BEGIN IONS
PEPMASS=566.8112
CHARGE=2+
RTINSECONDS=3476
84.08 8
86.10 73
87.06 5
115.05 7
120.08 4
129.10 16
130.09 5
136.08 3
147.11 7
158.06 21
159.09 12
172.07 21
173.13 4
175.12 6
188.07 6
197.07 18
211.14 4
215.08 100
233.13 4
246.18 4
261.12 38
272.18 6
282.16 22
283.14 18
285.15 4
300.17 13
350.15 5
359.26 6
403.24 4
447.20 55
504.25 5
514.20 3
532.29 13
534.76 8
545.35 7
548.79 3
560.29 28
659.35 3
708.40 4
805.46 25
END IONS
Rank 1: [Carbamyl]-NGIPYWIVK
How sure: 0.99
Formula: C55H81N13O13
Monoisotopic mass: 1131.6077 Da
Precursor error: +0.1 ppm
Matched intensity: 77%
Cleavages seen: 8 of 8
Species: Homo sapiens
Order taken from the database: none
Peak annotations: 147.11 -> y1; 246.18 -> y2; 359.26 -> y3; 545.35 -> y4; 708.40 -> y5; 805.46 -> y6; 158.06 -> b1; 215.08 -> b2; 129.10 -> y1-18; 130.09 -> y1-17; 197.07 -> b2-18; 300.17 -> a3; 211.14 -> internal IP; 233.13 -> internal PY-28; 261.12 -> internal PY; 350.15 -> internal YW; 447.20 -> internal PYW; 560.29 -> internal IPYW; 84.08 -> imm(K-17); 86.10 -> imm(L/I); 87.06 -> imm(N); 136.08 -> imm(Y); 159.09 -> imm(W)

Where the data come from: Sampled organism(s): Homo sapiens. Experimental condition: material: lung tissue; clinical group: adjacent non-tumor lung; method: label-free LC-MS/MS, Q Exactive, basic reversed-phase fractionation; fraction: bRPLC fraction 06. Protease used: trypsin. These are HCD spectra.